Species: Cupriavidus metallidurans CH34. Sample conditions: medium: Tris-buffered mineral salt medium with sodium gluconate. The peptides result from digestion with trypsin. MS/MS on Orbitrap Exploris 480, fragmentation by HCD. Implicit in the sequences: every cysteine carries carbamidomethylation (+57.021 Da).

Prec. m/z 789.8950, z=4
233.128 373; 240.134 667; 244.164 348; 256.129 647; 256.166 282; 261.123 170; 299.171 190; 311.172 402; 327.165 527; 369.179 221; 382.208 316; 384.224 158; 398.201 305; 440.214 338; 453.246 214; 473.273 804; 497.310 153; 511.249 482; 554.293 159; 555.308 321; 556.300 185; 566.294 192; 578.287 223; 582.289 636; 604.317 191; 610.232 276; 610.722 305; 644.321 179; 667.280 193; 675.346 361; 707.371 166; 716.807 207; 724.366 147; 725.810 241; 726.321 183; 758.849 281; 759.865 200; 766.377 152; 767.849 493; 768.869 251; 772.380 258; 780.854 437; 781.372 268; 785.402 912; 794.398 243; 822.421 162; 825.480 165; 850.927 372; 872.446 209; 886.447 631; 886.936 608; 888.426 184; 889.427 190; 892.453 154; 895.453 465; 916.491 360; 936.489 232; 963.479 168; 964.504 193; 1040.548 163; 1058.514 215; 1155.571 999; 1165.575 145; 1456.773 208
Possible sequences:
  ALAAGLKPGPHTAGPDDMAVMPYTSGTTGFPK	90%
Chemical formula: C140H218N36O43S2
Theoretical neutral mass: 3155.5420 Da
Mass error: +2.8 ppm
Explained intensity: 28%
Backbone bonds with an ion: 12 of 31
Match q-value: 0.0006
Organism: Cupriavidus metallidurans
Precursor neutral mass: 3155.551 Da
Residues the ladder does not order: A1-A3, A4-G5, K7-D17, V20-M21, G26-F30, P31-K32
Fragment annotation:
ion	m/z
y2	244.164
b3	256.166
TAGP internal	327.165
b5	384.224
b6	497.310
y11++	578.287
y7	707.371
b17++	785.402
y8	794.398
b18++	850.927
b19++	886.447
y9	895.453
y10	1058.514
y11	1155.571